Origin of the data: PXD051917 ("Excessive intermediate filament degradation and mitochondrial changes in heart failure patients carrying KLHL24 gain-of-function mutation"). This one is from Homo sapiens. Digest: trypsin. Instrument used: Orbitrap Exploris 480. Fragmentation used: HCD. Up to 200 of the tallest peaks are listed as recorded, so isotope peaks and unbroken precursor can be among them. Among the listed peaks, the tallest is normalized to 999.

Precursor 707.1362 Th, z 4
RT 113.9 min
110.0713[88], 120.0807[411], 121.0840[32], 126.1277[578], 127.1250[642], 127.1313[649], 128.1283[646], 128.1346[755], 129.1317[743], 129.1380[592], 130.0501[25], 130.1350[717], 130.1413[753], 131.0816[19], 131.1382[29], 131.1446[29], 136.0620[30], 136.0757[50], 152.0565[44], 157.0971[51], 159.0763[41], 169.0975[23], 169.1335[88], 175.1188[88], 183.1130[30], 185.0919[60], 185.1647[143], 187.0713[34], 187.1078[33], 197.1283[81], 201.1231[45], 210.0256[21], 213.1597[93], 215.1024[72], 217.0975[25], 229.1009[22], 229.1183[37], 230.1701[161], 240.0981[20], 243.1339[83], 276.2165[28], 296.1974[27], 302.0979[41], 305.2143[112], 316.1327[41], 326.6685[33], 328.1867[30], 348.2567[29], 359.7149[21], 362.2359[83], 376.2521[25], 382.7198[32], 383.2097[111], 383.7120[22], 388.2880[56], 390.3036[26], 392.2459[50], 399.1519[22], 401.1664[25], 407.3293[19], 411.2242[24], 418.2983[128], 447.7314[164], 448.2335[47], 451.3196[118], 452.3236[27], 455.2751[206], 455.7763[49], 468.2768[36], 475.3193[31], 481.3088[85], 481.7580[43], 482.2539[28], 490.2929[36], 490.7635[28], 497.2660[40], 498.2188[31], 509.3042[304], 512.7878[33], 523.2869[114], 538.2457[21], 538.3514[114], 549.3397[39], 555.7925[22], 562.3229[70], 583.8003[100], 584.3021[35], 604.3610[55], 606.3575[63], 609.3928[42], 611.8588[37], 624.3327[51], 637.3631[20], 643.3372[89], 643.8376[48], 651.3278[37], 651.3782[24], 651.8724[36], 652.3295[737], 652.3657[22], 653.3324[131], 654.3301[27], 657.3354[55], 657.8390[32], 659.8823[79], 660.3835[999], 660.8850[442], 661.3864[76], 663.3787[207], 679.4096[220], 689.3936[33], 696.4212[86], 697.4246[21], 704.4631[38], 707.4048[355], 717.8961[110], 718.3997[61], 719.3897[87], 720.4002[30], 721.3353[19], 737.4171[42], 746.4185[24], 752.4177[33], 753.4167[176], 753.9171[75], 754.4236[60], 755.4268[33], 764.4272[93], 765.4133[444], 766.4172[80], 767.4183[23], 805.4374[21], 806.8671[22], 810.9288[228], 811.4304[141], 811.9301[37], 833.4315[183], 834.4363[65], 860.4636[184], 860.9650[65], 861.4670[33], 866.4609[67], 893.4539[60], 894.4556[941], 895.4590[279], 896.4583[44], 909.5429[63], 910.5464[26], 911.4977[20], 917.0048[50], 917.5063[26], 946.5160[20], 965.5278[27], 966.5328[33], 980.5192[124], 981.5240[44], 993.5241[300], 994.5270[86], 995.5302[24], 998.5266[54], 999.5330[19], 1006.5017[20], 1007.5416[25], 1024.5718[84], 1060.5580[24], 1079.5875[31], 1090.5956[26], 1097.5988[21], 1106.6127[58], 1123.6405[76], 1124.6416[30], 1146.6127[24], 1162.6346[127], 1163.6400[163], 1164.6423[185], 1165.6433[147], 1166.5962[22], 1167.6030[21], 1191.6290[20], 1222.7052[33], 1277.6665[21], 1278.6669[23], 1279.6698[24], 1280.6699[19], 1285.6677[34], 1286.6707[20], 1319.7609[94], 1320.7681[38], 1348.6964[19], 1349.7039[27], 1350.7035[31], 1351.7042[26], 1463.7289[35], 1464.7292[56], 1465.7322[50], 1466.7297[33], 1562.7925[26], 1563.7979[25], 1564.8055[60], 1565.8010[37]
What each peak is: 126.1277 tag reporter, 127.1250 tag reporter, 127.1313 tag reporter, 128.1283 tag reporter, 128.1346 tag reporter, 129.1317 tag reporter, 129.1380 tag reporter, 130.1350 tag reporter, 130.1413 tag reporter, 131.1382 tag reporter, 131.1446 tag reporter, 159.0763 DA-CO internal, 169.1335 PV-CO internal, 175.1188 y1, 185.1647 VL-CO internal, 187.0713 DA internal, 187.1078 VD-CO internal, 197.1283 PV internal, 201.1231 EV-CO internal, 213.1597 VL internal, 215.1024 VD internal, 229.1183 EV internal, 243.1339 EI internal, 296.1974 PVV internal, 302.0979 DAD internal, 305.2143 tag ion, 328.1867 LVD internal, 392.2459 b1, 399.1519 DADP internal, 401.1664 VDAD internal, 411.2242 DPVV internal, 455.2751 y5^2, 455.7763 y5^2 isotope, 512.7878 y6^2, 523.2869 b2, 562.3229 y7^2, 611.8588 y8^2, 624.3327 a3, 651.3782 y9-H2O^2, 651.8724 y9-NH3^2, 652.3295 b3, 653.3324 b3 isotope, 654.3301 b3 2nd isotope, 660.3835 y9^2, 660.8850 y9^2 isotope, 661.3864 y9^2 2nd isotope, 717.8961 y10^2, 718.3997 y10^2 isotope, 737.4171 a4, 753.4167 y11^2, 753.9171 y11^2 isotope, 754.4236 y11^2 2nd isotope, 765.4133 b4, 766.4172 b4 isotope, 767.4183 b4 2nd isotope, 810.9288 y12^2, 811.4304 y12^2 isotope, 811.9301 y12^2 2nd isotope, 860.4636 y13^2, 860.9650 y13^2 isotope, 861.4670 y13^2 2nd isotope, 866.4609 a5, 894.4556 b5, 895.4590 b5 isotope, 896.4583 b5 2nd isotope, 909.5429 y5, 910.5464 y5 isotope, 917.0048 y14^2, 917.5063 y14^2 isotope, 965.5278 a6, 966.5328 y15^2, 993.5241 b6, 994.5270 b6 isotope, 995.5302 b6 2nd isotope, 1007.5416 y6-NH3, 1024.5718 y6, 1106.6127 b7, 1123.6405 y7, 1124.6416 y7 isotope, 1222.7052 y8, 1319.7609 y9, 1320.7681 y9 isotope
Best candidate: [+304.2071]-SMEIEVLVDADPVVDSSQK[+304.2071]R (confidence 99%)
Modified residues: a TMTpro tag on the N-terminus and a TMTpro tag on K19 | Elemental formula: C109[13C]14H207N27[15N]4O41S | Theoretical neutral mass: 2824.5138 Da | Intensity explained: 68% | Bonds covered: 16 of 19 | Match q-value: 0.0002 | Source protein: Cytosolic acyl coenzyme A thioester hydrolase (ACOT7, O00154) | Protein positions: 303-322 | Species: Homo sapiens | Observed mass: 2824.516 Da | Order not fixed by the main ion series: S16-K19